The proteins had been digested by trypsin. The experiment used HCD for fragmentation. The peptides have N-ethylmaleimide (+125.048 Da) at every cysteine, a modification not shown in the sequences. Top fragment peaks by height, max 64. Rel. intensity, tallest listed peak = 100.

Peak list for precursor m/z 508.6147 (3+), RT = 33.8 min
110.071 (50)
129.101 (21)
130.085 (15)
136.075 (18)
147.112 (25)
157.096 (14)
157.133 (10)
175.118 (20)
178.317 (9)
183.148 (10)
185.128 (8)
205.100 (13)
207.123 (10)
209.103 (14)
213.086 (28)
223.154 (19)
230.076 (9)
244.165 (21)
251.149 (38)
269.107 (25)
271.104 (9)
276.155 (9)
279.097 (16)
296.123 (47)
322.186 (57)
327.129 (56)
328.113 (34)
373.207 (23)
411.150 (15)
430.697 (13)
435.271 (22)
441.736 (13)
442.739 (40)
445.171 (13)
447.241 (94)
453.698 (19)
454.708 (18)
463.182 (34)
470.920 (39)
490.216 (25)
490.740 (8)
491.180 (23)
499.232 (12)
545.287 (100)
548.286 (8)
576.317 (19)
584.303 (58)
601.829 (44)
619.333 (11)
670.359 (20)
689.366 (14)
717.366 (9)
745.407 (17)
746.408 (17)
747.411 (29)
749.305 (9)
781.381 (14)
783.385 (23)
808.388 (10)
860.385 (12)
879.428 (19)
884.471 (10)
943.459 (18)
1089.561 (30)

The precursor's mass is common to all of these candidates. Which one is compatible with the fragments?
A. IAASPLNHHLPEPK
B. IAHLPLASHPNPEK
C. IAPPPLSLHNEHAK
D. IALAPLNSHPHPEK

It's B: IAHLPLASHPNPEK. Matched b and y ions per candidate: 7 for A, 15 for B, 4 for C and 7 for D.

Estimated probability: 99%
Fragment assignments:
mz,ion
110.071,Imm-H
129.101,y1-H2O
130.085,y1-NH3
147.112,y1
157.133,a2
185.128,b2
276.155,y2
322.186,b3
373.207,y3
435.271,b4
447.241,y12+++
470.920,y13+++
545.287,y10++
576.317,b11++
584.303,y5
601.829,y11++
670.359,y12++
689.366,b13++
808.388,y7
879.428,y8
1089.561,y10